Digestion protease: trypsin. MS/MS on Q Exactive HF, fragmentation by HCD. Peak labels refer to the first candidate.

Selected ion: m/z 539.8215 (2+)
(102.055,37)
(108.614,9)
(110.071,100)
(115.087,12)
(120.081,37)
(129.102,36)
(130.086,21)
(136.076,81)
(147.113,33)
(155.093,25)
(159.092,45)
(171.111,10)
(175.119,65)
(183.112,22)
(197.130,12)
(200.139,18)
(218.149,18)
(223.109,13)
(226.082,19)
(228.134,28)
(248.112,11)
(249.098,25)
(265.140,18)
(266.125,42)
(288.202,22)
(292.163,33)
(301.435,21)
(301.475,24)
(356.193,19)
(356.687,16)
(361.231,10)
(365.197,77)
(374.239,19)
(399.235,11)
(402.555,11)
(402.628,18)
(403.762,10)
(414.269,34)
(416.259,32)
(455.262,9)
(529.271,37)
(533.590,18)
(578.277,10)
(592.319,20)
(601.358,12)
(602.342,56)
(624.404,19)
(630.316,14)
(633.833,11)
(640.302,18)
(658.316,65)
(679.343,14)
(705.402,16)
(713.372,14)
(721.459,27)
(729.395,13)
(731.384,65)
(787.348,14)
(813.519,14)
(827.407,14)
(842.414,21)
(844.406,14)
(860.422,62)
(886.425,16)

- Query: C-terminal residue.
  K, lysine.

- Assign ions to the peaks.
  H immonium 110.071, y(1)-H2O 129.102, y(1)-NH3 130.086, y(1) 147.113, b(2)-H2O 248.112, b(2)-NH3 249.098, b(2) 266.125, b(3) 365.197, y(3) 374.239, internal QVIN 455.262, b(5) 592.319, b(6) 705.402, y(7) 813.519

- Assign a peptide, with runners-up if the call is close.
  HQVININLK [99%]

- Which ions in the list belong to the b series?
  b2, b3, b5 and b6.

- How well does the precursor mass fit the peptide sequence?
  Theory gives m/z 539.8220; the error is then -1.0 ppm.